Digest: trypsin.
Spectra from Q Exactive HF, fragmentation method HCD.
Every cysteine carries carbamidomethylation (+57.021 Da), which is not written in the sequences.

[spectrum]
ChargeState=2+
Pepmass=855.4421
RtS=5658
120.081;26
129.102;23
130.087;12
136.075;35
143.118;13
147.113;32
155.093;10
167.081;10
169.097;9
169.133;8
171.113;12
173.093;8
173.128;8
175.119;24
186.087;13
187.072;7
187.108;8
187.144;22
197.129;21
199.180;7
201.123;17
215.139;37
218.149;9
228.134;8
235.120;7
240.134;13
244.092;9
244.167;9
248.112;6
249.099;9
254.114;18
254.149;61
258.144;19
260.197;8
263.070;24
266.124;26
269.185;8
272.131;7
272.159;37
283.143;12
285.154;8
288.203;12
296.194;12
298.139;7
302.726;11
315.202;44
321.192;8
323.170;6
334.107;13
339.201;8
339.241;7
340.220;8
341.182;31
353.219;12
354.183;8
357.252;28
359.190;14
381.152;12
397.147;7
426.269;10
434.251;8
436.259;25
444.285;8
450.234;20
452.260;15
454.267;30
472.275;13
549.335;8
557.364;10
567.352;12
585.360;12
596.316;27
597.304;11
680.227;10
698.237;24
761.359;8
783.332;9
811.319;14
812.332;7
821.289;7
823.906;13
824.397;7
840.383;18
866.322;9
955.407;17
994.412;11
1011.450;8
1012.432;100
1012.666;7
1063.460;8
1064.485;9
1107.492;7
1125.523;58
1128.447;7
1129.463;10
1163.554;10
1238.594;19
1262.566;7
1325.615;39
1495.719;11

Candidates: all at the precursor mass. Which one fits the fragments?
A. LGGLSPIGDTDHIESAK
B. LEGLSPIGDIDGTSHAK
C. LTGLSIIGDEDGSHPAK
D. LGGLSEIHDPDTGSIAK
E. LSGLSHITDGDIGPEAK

Answer: C
b and y ions with a match: 5 for A, 2 for B, 16 for C, 4 for D and 4 for E.

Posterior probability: 99%
Peak labels: [(129.10, "y1-H2O"), (130.09, "y1-NH3"), (143.12, "internal GL-CO"), (147.11, "y1"), (169.10, "internal PA"), (171.11, "internal GL"), (187.14, "a2"), (197.13, "b2-H2O"), (201.12, "y2-NH3"), (215.14, "b2"), (218.15, "y2"), (235.12, "internal HP"), (240.13, "internal GLS-H2O"), (244.17, "a3"), (254.15, "b3-H2O"), (258.14, "internal GLS"), (272.16, "b3"), (315.20, "y3"), (359.19, "internal TGLS"), (397.15, "internal DGSH"), (434.25, "y4-H2O"), (452.26, "y4"), (454.27, "b5-H2O"), (472.28, "b5"), (557.36, "a6"), (567.35, "b6-H2O"), (585.36, "b6"), (596.32, "y6"), (840.38, "y8"), (955.41, "y9"), (994.41, "y10-H2O"), (1012.43, "y10"), (1107.49, "y11-H2O"), (1125.52, "y11"), (1238.59, "y12"), (1325.62, "y13"), (1495.72, "y15")]